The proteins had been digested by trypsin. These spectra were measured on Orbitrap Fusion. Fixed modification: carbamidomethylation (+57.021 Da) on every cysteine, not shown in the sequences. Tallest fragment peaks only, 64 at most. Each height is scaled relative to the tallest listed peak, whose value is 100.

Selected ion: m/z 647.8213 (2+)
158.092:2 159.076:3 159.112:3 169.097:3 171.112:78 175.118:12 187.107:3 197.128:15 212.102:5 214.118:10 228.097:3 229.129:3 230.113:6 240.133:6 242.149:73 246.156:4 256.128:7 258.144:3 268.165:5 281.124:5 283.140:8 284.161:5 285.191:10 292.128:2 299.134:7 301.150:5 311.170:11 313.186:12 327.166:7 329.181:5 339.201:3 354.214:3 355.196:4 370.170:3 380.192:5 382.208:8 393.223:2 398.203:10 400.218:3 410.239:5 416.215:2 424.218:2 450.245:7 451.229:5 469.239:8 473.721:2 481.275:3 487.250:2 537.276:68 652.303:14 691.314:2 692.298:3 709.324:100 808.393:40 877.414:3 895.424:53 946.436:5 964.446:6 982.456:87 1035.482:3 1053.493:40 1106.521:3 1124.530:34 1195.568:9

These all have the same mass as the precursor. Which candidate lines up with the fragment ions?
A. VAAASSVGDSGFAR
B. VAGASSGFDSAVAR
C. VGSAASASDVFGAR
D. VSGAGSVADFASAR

Select A (VAAASSVGDSGFAR).

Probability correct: 99%
Fragment annotation: {"y1": 175.12, "y2": 246.16, "y3": 393.22, "y4": 450.25, "y5": 537.28, "y6": 652.30, "y7": 709.32, "y8": 808.39, "y9": 895.42, "y10": 982.46, "y11": 1053.49, "y12": 1124.53, "y13": 1195.57, "b2": 171.11, "b3": 242.15, "b4": 313.19, "b5": 400.22, "b6": 487.25, "y1-NH3": 158.09, "y2-NH3": 229.13, "y7-H2O": 691.31, "y7-NH3": 692.30, "y9-H2O": 877.41, "y10-H2O": 964.45, "y11-H2O": 1035.48, "y12-H2O": 1106.52, "b5-H2O": 382.21, "b6-H2O": 469.24, "a4": 285.19, "AS internal": 159.08, "SV-CO internal": 159.11, "SV-H2O internal": 169.10, "SV internal": 187.11, "AAS-H2O internal": 212.10, "AAA internal": 214.12, "AAS internal": 230.11, "SGF internal": 292.13, "AAAS internal": 301.15}